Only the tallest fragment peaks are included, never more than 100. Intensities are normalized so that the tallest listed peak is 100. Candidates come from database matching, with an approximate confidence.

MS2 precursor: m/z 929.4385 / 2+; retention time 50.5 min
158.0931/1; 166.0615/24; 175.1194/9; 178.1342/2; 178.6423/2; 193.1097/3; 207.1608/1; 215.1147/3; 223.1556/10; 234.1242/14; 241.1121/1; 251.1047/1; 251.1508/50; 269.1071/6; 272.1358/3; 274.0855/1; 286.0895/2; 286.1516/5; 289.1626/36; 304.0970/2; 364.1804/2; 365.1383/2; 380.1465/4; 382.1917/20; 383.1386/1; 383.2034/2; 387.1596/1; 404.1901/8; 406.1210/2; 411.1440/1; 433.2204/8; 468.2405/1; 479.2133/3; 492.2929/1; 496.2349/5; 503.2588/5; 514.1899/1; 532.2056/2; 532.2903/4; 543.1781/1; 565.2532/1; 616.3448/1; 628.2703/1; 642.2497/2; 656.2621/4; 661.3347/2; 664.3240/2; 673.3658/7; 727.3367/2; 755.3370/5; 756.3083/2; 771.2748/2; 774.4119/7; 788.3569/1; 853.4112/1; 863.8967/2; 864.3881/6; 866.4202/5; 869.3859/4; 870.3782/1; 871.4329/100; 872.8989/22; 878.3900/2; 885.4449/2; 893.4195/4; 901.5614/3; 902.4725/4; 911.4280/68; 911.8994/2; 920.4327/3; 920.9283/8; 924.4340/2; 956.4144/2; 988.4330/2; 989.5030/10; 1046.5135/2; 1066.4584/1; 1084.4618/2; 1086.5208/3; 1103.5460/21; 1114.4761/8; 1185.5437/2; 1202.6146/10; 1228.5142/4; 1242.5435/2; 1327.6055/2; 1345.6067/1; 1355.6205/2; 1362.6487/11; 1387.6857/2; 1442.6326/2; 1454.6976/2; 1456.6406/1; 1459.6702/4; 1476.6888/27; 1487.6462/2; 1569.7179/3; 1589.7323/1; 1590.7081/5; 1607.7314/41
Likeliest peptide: IHMNC[+57.0215]VNSQTGLVDNR [very high, 99%]
Mods: carbamidomethylation on C5 | Formula: C74H124N26O26S2 | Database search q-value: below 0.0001 | From protein: UBC core domain-containing protein (101743376, A0A8R1WNF7) | Position in protein: 87-102 | Order not shown by the fragments: none
Peak labels: 158.0931 -> y1-NH3, 175.1194 -> y1, 223.1556 -> a2, 241.1121 -> internal-HM-CO, 251.1508 -> b2, 269.1071 -> internal-HM, 272.1358 -> y2-NH3, 289.1626 -> y2, 364.1804 -> b3-H2O, 382.1917 -> b3, 387.1596 -> y3-NH3, 404.1901 -> y3, 406.1210 -> internal-MNC[+57.0215], 468.2405 -> a4, 479.2133 -> b4-NH3, 496.2349 -> b4, 503.2588 -> y4, 543.1781 -> internal-HMNC[+57.0215], 616.3448 -> y5, 628.2703 -> a5, 656.2621 -> b5, 673.3658 -> y6, 727.3367 -> a6, 755.3370 -> b6, 774.4119 -> y7, 863.8967 -> y15-H2O^2, 864.3881 -> y15-NH3^2, 869.3859 -> b7, 872.8989 -> y15^2, 885.4449 -> y8-NH3, 902.4725 -> y8, 920.4327 -> precursor-H2O^2, 920.9283 -> precursor-NH3^2, 956.4144 -> b8, 989.5030 -> y9, 1066.4584 -> b9-H2O, 1084.4618 -> b9, 1086.5208 -> y10-NH3, 1103.5460 -> y10, 1202.6146 -> y11, 1242.5435 -> b11, 1355.6205 -> b12, 1362.6487 -> y12, 1454.6976 -> b13, 1459.6702 -> y13-NH3, 1476.6888 -> y13, 1569.7179 -> b14, 1589.7323 -> y14-H2O, 1590.7081 -> y14-NH3, 1607.7314 -> y14

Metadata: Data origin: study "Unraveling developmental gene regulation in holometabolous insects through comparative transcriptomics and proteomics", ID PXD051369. Derived from Bombyx mori. Experimental condition: material: whole animal; time: pupa, day 3 post-pupation; stage: pupa. Digestion: trypsin. These are HCD spectra acquired on Orbitrap Exploris 480.